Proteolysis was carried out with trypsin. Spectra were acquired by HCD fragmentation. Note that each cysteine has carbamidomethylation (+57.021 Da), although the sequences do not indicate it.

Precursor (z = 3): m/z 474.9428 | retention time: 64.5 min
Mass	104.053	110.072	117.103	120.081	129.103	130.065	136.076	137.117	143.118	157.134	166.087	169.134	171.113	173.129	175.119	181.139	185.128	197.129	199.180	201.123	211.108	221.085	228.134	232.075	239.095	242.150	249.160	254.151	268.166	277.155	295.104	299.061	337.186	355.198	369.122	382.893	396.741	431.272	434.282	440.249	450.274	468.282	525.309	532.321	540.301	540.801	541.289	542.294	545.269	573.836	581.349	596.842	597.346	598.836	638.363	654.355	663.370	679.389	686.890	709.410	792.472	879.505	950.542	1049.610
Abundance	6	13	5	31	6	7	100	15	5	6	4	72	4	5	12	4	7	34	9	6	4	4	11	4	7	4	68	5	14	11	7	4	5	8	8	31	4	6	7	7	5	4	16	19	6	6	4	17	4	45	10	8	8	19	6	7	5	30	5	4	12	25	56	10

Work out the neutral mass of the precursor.
In daltons, 1421.807, from (m/z − 1.00728) × 3.

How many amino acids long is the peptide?
The peptide has 12 residues.

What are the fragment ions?
y(1) +R at 175.119 | y(3) +QK at 431.272 | y(4) +T at 532.321 | y(5) +F at 679.389 | y(6) +L at 792.472 | y(6)^2 at 396.741 | y(7) +S at 879.505 | y(8) +A at 950.542 | y(9) +V at 1049.610 | y(9)^2 at 525.309 | y(10)^2 +P at 573.836 | y(10)^3 at 382.893 | b(2) +LY at 277.155 | a(2) at 249.160 | internal VA-CO at 143.118 | internal PV-CO at 169.134 | internal VA at 171.113 | internal SL-CO at 173.129 | internal PV at 197.129 | internal SL at 201.123 | internal PVA at 268.166 | internal PVAS at 355.198 | internal PVASL at 468.282 | immonium F at 120.081 | immonium Y at 136.076

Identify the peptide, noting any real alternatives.
LYPVASLFTQKR
ID confidence: 99%
Competing matches: nothing close